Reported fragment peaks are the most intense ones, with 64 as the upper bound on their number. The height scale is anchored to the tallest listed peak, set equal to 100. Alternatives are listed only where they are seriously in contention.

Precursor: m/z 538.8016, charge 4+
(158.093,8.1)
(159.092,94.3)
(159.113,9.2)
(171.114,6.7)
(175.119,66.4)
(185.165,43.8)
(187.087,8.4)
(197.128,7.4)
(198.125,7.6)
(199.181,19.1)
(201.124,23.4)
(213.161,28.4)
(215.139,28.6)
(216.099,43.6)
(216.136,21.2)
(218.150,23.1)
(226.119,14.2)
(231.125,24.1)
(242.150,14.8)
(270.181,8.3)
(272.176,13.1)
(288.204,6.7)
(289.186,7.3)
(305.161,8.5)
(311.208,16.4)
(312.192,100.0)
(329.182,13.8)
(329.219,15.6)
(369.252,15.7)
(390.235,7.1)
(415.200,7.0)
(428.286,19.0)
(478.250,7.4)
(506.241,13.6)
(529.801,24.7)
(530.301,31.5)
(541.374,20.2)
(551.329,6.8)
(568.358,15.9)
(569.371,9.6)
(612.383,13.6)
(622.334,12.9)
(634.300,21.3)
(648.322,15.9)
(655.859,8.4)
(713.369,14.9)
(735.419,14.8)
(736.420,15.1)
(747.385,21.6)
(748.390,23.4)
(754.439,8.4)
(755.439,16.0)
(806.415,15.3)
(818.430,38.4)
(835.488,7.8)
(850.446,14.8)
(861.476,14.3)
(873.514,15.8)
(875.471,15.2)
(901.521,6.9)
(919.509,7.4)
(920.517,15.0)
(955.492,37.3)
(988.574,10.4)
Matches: {"SKLVLWDINKHGLEETAAK": 0.99}
Modified residues: none
Theoretical neutral mass: 2151.1688 Da
Mass error: +3.9 ppm
Share of listed intensity explained: 40%
Bond coverage: 12 of 18
Neutral mass: 2151.177 Da
Fragment annotation:
159.092,immonium W
198.125,b2-H2O
201.124,y2-NH3
216.136,b2
218.150,y2
289.186,y3
311.208,b3-H2O
312.192,b3-NH3
329.219,b3
390.235,y4
415.200,internal LWD
428.286,b4
478.250,y9++
541.374,b5
648.322,y6
655.859,y12++
713.369,y13++
806.415,y14++
818.430,y8
955.492,y9

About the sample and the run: Species: Homo sapiens. Sample details: material: colon mucosa biopsy (sigmoid); clinical group: healthy control; method: nanoLC C18, Q Exactive Plus, positive DDA, label-free. Protein cleavage by trypsin. Fragment ions were generated by HCD.